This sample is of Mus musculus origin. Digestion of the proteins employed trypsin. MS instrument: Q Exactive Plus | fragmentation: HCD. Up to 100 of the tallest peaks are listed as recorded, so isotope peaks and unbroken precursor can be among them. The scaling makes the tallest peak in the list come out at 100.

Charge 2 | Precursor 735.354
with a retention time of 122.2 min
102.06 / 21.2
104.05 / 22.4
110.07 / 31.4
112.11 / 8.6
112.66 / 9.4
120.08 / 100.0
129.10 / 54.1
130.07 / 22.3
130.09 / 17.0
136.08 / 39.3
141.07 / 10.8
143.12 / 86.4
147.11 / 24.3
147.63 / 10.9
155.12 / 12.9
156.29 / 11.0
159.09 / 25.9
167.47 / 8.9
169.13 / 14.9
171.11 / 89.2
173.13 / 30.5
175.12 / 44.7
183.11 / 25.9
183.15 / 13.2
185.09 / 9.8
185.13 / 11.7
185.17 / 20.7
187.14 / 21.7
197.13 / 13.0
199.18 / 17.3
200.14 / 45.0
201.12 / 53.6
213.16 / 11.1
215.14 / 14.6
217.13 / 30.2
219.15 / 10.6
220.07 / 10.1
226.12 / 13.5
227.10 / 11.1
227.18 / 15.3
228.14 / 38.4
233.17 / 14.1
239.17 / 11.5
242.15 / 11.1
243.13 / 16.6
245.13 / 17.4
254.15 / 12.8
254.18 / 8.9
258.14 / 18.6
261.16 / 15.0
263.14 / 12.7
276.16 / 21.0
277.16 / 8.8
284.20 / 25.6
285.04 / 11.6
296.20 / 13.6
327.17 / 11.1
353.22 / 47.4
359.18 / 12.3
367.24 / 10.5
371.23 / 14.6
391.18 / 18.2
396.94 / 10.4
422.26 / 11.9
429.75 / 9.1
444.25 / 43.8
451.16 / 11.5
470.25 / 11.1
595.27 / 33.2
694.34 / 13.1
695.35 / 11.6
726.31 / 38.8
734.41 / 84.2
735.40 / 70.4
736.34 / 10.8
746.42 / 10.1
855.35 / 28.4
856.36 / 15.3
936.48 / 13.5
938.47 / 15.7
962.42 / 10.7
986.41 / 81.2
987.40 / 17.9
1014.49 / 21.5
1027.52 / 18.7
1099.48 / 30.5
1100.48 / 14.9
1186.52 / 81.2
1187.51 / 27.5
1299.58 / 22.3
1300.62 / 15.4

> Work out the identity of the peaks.
102.06 (imm(E)), 104.05 (imm(M)), 120.08 (imm(F)), 129.10 (y1-H2O), 130.09 (y1-NH3), 143.12 (a2), 147.11 (y1), 171.11 (b2), 173.13 (internal-IS-CO), 183.11 (internal-IS-H2O), 185.17 (internal-VI-CO), 201.12 (internal-IS), 213.16 (internal-VI), 245.13 (internal-LM), 258.14 (y2-H2O), 276.16 (y2), 277.16 (y2 13C), 284.20 (b3), 353.22 (b4-H2O), 371.23 (b4), 391.18 (y3), 451.16 (internal-MGFD), 595.27 (y5), 726.31 (y6), 855.35 (y7), 856.36 (y7 13C), 986.41 (y8), 987.40 (y8 13C), 1099.48 (y9), 1100.48 (y9 13C), 1186.52 (y10), 1299.58 (y11)

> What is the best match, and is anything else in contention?
AVISLMEMGFDEK (prob. 0.99)

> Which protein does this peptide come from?
Ubiquitin-associated domain-containing protein 1 (Ubac1, Q8VDI7), residues 297 to 309.

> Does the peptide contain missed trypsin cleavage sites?
No, none.

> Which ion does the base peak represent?
The signal at m/z 120.08 corresponds to imm(F), namely the immonium ion of phenylalanine.

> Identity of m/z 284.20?
That peak, m/z 284.20, is b3: the first 3 residues (AVI), charge 1+.